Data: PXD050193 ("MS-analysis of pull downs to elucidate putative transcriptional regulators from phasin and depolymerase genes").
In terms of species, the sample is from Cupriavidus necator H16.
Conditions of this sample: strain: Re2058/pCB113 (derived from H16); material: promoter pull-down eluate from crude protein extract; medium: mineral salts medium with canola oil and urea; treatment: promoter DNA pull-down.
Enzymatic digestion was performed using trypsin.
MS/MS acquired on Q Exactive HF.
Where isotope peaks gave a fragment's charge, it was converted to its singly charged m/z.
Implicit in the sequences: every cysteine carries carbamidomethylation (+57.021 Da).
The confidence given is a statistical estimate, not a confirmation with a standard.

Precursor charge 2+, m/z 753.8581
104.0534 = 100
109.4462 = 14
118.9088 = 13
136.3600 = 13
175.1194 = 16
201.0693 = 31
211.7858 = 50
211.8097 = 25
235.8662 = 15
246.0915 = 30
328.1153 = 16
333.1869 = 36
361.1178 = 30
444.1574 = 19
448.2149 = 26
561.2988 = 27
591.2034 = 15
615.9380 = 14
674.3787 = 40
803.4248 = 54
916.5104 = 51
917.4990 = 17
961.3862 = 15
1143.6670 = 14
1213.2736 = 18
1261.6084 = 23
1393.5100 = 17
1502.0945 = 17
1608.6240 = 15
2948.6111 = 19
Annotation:
y1 +R	175.1194
y3 +SA	333.1869
y4 +D	448.2149
y5 +I	561.2988
y6 +L	674.3787
y7 +E	803.4248
y8 +I	916.5104
y11 +DTE	1261.6084
b2 +MN	246.0915
b3 +D	361.1178
b5 +TE	591.2034
b4-H2O	444.1574
imm(M)	104.0534
Suggested sequence: MNDTEIELIDSAR
Certainty: firm
Modified residues: none
Bonds covered: 9 of 12
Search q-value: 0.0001
Protein match: GTP cyclohydrolase-2 (ribA, Q0K0W1)
Organism: Cupriavidus necator
Order not fixed by the main ion series: M1-N2, T4-E5, S11-A12